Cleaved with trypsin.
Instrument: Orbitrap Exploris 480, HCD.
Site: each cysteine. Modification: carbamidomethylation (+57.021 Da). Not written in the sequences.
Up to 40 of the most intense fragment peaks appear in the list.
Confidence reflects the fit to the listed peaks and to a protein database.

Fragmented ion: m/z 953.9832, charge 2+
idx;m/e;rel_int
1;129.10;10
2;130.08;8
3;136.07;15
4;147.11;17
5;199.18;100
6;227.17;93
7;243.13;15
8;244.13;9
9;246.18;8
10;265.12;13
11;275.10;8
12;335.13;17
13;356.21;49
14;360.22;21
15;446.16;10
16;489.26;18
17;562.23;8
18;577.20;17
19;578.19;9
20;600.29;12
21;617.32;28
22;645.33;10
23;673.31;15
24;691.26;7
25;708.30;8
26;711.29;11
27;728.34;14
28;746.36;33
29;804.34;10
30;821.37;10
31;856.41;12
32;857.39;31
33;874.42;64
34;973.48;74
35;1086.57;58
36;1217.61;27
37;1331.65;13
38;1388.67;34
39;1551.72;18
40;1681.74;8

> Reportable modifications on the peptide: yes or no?
No reportable modification.

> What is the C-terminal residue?
Lysine (K).

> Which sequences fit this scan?
LLEYGNMLVQEQENVK [99%]

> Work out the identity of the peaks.
a2 199.18
b2 227.17
y8 973.48
y7 874.42
y9 1086.57
b3 356.21
y12 1388.67
y6 746.36
y7-NH3 857.39
y5 617.32
y10 1217.61
y3 360.22
y4 489.26
y13 1551.72
y1 147.11
internal-YGN 335.13
internal-LE 243.13
imm. Y 136.07
b6-NH3 673.31
y11 1331.65
y7-H2O 856.41
y5-NH3 600.29
y1-H2O 129.10
b7 821.37
b7-NH3 804.34
y2 246.18
y1-NH3 130.08

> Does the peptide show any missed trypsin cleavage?
Count: 0.

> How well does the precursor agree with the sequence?
That is an error of +0.6 ppm, since the calculated m/z is 953.9826.

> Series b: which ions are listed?
b2, b3 and b7.